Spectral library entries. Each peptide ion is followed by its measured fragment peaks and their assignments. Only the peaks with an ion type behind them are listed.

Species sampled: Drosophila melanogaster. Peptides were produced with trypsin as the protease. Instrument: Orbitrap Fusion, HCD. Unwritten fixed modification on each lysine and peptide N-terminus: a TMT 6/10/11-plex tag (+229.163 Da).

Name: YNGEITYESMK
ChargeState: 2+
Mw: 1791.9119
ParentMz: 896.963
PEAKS
136.076   29 [immonium Y]
172.072   15 [int NG]
230.170   1000 [cleaved tag]
237.124   15 [int TY-CO]
265.118   14 [int TY]
293.113   12 [int YE]
301.114   42 [int NGE]
359.249   10 [y1-NH3+]
365.239   195 [a1+]
376.276   353 [y1+]
380.145   10 [int YES]
393.234   252 [b1+]
394.161   11 [int TYE]
479.282   58 [a2+]
507.277   197 [b2+]
507.316   159 [y2+]
536.304   27 [a3+]
564.299   114 [b3+]
576.338   13 [y3-H2O+]
594.349   378 [y3+]
665.346   234 [a4+]
676.314   28 [b4-NH3+]
692.337   14 [y10-NH3++]
693.341   619 [b4+]
705.381   36 [y4-H2O+]
723.392   198 [y4+]
778.431   98 [a5+]
789.396   10 [b5-NH3+]
806.426   272 [b5+]
879.481   35 [a6+]
886.456   200 [y5+]
888.455   130 [precursor-NH3++]
907.473   224 [b6+]
969.492   26 [y6-H2O+]
987.503   276 [y6+]
1042.542   53 [a7+]
1052.526   51 [b7-H2O+]
1070.536   103 [b7+]
1100.587   124 [y7+]
1171.586   41 [a8+]
1182.554   18 [b8-NH3+]
1199.579   182 [b8+]
1211.621   10 [y8-H2O+]
1229.630   29 [y8+]
1258.617   18 [a9+]
1268.595   31 [b9-H2O+]
1286.617   67 [b9+]
1383.670   23 [y10-NH3+]
1389.657   12 [a10+]
1399.639   19 [b10-H2O+]
1400.699   78 [y10+]
1417.652   28 [b10+]
Confidence: 99%

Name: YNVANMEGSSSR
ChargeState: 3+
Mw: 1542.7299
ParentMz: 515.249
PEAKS
136.076   133 [immonium Y]
145.061   27 [int GS]
158.093   67 [y1-NH3+]
175.119   140 [y1+]
186.087   52 [int AN]
218.096   34 [int NM-CO]
230.170   216 [cleaved tag]
233.096   28 [int ME-CO]
245.125   72 [y2-NH3+]
246.091   25 [int NM]
261.090   28 [int ME]
262.151   49 [y2+]
332.156   48 [y3-NH3+]
349.183   67 [y3+]
365.239   36 [a1+]
393.234   177 [b1+]
436.215   81 [y4+]
475.226   73 [y5-H2O+]
476.210   43 [y5-NH3+]
479.282   92 [a2+]
493.237   848 [y5+]
507.277   1000 [b2+]
578.350   323 [a3+]
604.269   144 [y6-H2O+]
606.345   698 [b3+]
622.280   464 [y6+]
649.388   40 [a4+]
677.383   412 [b4+]
753.320   178 [y7+]
763.431   78 [a5+]
774.398   22 [b5-NH3+]
791.426   493 [b5+]
849.354   25 [y8-H2O+]
850.336   74 [y8-NH3+]
867.363   223 [y8+]
921.374   21 [y9-NH3+]
938.401   24 [y9+]
Confidence: 99%

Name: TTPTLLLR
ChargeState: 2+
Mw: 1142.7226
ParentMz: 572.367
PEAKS
157.108   23 [y1-H2O+]
158.092   119 [y1-NH3+]
175.119   900 [y1+]
230.170   802 [cleaved tag]
271.176   208 [y2-NH3+]
288.202   80 [y2+]
294.181   46 [int PTL-H2O]
303.222   133 [a1+]
312.191   85 [int PTL]
331.217   265 [b1+]
384.260   86 [y3-NH3+]
401.286   48 [y3+]
404.270   86 [a2+]
413.238   24 [int TPTL]
414.254   51 [b2-H2O+]
425.275   90 [int PTLL]
432.265   363 [b2+]
514.371   49 [y4+]
538.359   23 [int PTLLL]
563.362   159 [precursor-H2O++]
602.370   56 [a4+]
612.355   201 [b4-H2O+]
615.418   35 [y5+]
630.365   523 [b4+]
695.443   59 [y6-NH3+]
712.471   414 [y6+]
715.454   253 [a5+]
725.438   83 [b5-H2O+]
743.449   1000 [b5+]
813.518   255 [y7+]
828.539   95 [a6+]
856.533   599 [b6+]
969.616   97 [b7+]
Confidence: 99%

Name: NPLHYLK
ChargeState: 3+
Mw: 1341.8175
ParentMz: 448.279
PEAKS
136.076   153 [immonium Y]
230.170   282 [cleaved tag]
273.135   63 [int HY-CO]
301.130   47 [int HY]
316.218   67 [a1+]
344.213   1000 [b1+]
346.208   84 [b4++]
359.249   12 [y1-NH3+]
376.276   453 [y1+]
395.245   33 [y4++]
413.271   14 [a2+]
427.740   10 [b5++]
441.266   340 [b2+]
489.360   540 [y2+]
526.356   340 [a3+]
554.350   824 [b3+]
652.424   429 [y3+]
663.415   52 [a4+]
691.410   71 [b4+]
789.483   71 [y4+]
Confidence: 99%

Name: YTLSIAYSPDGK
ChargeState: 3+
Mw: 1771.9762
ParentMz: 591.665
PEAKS
136.075   692 [immonium Y]
157.097   54 [int SP-CO]
185.092   100 [int SP]
207.112   56 [int AY-CO]
213.086   82 [int PD]
223.107   42 [int YS-CO]
230.170   602 [cleaved tag]
235.107   31 [int AY]
251.102   59 [int YS]
314.186   42 [y4-H2O++]
323.191   338 [y4++]
365.237   37 [a1+]
366.707   30 [y5++]
376.274   249 [y1+]
393.232   130 [b1+]
433.296   927 [y2+]
494.280   197 [b2+]
530.312   51 [y3-H2O+]
540.299   25 [y8++]
548.323   723 [y3+]
579.369   44 [a3+]
589.353   30 [b3-H2O+]
607.364   278 [b3+]
627.363   30 [y4-H2O+]
645.375   875 [y4+]
666.400   67 [a4+]
676.385   496 [b4-H2O+]
694.396   1000 [b4+]
732.407   232 [y5+]
779.484   99 [a5+]
789.469   202 [b5-H2O+]
807.479   471 [b5+]
850.524   29 [a6+]
878.516   666 [b6+]
895.471   65 [y6+]
1041.579   50 [b7+]
1042.582   62 [b7+ isotope]
Confidence: 99%

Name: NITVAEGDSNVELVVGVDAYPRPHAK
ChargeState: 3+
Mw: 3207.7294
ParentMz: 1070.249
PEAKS
201.087   87 [int AE]
202.082   101 [int SN]
214.119   45 [int NV]
229.118   70 [int VE]
230.170   661 [cleaved tag]
235.119   55 [int PH]
243.134   48 [int EL]
254.161   43 [int PR]
284.088   56 [int EGD-H2O]
301.151   49 [int SNV]
302.098   64 [int EGD]
316.218   157 [a1+]
342.202   75 [int VEL]
343.161   77 [int NVE]
344.213   718 [b1+]
373.135   109 [int AEGD]
376.276   245 [y1+]
429.302   333 [a2+]
447.313   179 [y2+]
457.297   562 [b2+]
459.279   61 [y6-NH3++]
467.793   121 [y6++]
530.350   65 [a3+]
540.334   170 [b3-H2O+]
549.325   44 [y7++]
558.345   868 [b3+]
584.372   70 [y3+]
584.843   649 [y8++]
629.418   139 [a4+]
639.403   221 [b4-H2O+]
657.413   1000 [b4+]
681.424   542 [y4+]
720.402   140 [y11++]
728.450   815 [b5+]
769.935   124 [y12++]
819.471   85 [y13++]
829.497   54 [a6+]
857.493   666 [b6+]
876.012   96 [y14++]
914.515   147 [b7+]
917.552   245 [y6-NH3+]
934.579   327 [y6+]
940.530   63 [y15++]
1029.541   462 [b8+]
1080.616   49 [y7-NH3+]
1090.603   84 [y18++]
1097.641   130 [y7+]
1098.562   87 [b9-H2O+]
1116.573   195 [b9+]
1151.652   95 [y8-NH3+]
1168.679   755 [y8+]
1202.621   49 [a10+]
1212.604   72 [b10-H2O+]
1230.616   400 [b10+]
1266.679   77 [y9-NH3+]
1283.706   253 [y9+]
1329.683   128 [b11+]
1382.776   109 [y10+]
1422.769   55 [y11-NH3+]
1439.795   659 [y11+]
1441.699   44 [b12-NH3+]
1458.725   172 [b12+]
1521.840   57 [y12-NH3+]
1538.864   502 [y12+]
1571.813   64 [b13+]
1637.932   276 [y13+]
1670.879   52 [b14+]
1751.014   128 [y14+]
1880.057   76 [y15+]
Confidence: 99%